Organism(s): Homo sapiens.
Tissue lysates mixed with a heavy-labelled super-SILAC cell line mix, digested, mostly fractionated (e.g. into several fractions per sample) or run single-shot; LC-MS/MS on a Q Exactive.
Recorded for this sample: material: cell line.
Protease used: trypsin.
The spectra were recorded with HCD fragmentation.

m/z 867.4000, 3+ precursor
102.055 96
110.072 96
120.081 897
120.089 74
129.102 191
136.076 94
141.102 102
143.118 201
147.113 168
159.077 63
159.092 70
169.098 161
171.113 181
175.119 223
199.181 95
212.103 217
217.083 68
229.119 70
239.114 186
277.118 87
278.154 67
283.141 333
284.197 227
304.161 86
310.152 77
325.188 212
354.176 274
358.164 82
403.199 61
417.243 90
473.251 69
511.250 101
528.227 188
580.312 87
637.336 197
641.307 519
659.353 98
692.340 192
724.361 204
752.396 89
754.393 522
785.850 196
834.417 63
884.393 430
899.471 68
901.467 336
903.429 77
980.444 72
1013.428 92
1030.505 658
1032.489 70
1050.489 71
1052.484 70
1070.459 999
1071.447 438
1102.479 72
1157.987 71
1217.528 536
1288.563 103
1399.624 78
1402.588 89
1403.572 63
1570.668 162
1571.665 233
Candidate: THASMIIFEPANAFGEC(cam)SGYIER (prob. 99%)
Mods: carbamidomethylation on C17; Explained intensity: 69%; Bonds covered: 19 of 22; Protein match: Paternally-expressed gene 3 protein (PEG3, Q9GZU2); Residues: 1526-1548; Precursor neutral mass: 2599.178 Da; Residues the ladder does not order: T1-H2, S4-M5, P10-A11
Explained peaks:
- 175.119: y(1)
- 304.161: y(2)
- 417.243: y(3)
- 580.312: y(4)
- 637.336: y(5)
- 724.361: y(6)
- 884.393: y(7)
- 1013.428: y(8)
- 1070.459: y(9)
- 1217.528: y(10)
- 1288.563: y(11)
- 1402.588: y(12)
- 785.850: y(14)^2
- 980.444: y(17)^2
- 239.114: b(2)
- 310.152: b(3)
- 528.227: b(5)
- 641.307: b(6)
- 754.393: b(7)
- 901.467: b(8)
- 1030.505: b(9)
- 692.340: b(13)^2
- 354.176: y(6)-NH3^2
- 141.102: int. PA-CO
- 159.077: int. AS
- 169.098: int. PA
- 277.118: int. FE
- 283.141: int. PAN
- 403.199: int. ASMI
- 102.055: Imm-E
- 110.072: Imm-H
- 120.081: Imm-F
- 136.076: Imm-Y